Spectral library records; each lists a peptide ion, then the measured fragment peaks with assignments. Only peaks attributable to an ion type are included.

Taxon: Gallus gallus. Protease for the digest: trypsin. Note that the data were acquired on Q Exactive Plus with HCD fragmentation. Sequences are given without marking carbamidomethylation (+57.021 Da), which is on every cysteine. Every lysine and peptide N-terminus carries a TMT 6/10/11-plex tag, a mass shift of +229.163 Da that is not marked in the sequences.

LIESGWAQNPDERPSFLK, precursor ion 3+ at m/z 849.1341
(159.091) 11 (immonium W)
(213.086) 4 (internal-PD)
(230.169) 70 (whole tag)
(286.149) 5 (internal-ER)
(315.258) 20 (a_1)
(343.253) 42 (b_1)
(376.274) 31 (y_1)
(428.342) 4 (a_2)
(456.337) 20 (b_2)
(480.299) 4 (y_6-NH3²⁺)
(488.809) 21 (y_6²⁺)
(544.322) 6 (y_7-H2O²⁺)
(553.330) 100 (y_7²⁺)
(585.380) 21 (b_3)
(602.330) 4 (y_8-NH3²⁺)
(636.425) 4 (y_3)
(659.370) 9 (y_9²⁺)
(672.411) 9 (b_4)
(716.392) 4 (y_10²⁺)
(723.460) 4 (y_4)
(729.431) 16 (b_5)
(815.934) 6 (y_12²⁺)
(820.510) 39 (y_5)
(843.126) 6 (precursor-H2O³⁺)
(843.458) 12 (precursor-NH3³⁺)
(863.435) 9 (b_13²⁺)
(887.518) 7 (a_6)
(908.981) 4 (y_13²⁺)
(915.511) 15 (b_6)
(937.490) 6 (y_14²⁺)
(937.988) 8 (y_14²⁺ iso1)
(976.607) 3 (y_6)
(981.003) 17 (y_15²⁺)
(986.550) 14 (b_7)
(1045.525) 13 (y_16²⁺)
(1102.064) 21 (y_17²⁺)
(1105.648) 8 (y_7)
(1114.609) 12 (b_8)
(1228.653) 12 (b_9)
(1300.702) 3 (y_9-NH3)
(1317.728) 9 (y_9)
(1431.762) 4 (y_10)
(1440.724) 16 (b_11)
ID confidence: confident, 99%

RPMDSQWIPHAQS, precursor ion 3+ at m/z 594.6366
(101.070) 5 (immonium Q)
(106.050) 3 (y_1)
(110.071) 25 (immonium H)
(159.091) 41 (immonium W)
(200.103) 12 (internal-AQ)
(207.124) 24 (internal-PH-CO)
(209.103) 7 (internal-HA)
(216.098) 12 (y_2-H2O)
(217.082) 9 (y_2-NH3)
(230.170) 23 (whole tag)
(235.118) 34 (internal-PH)
(287.134) 3 (y_3-H2O)
(306.156) 6 (internal-PHA)
(365.199) 20 (b_4²⁺)
(442.205) 4 (y_4)
(472.744) 46 (b_6²⁺)
(539.255) 7 (y_5)
(557.274) 3 (b_7-NH3²⁺)
(565.783) 100 (b_7²⁺)
(622.325) 74 (b_8²⁺)
(670.853) 6 (b_9²⁺)
(712.363) 3 (b_4-NH3)
(729.389) 4 (b_4)
(916.485) 3 (a_6)
(944.479) 15 (b_6)
(1102.566) 8 (a_7)
(1130.560) 12 (b_7)
(1215.642) 6 (a_8)
(1243.648) 6 (b_8)
ID confidence: confident, 99%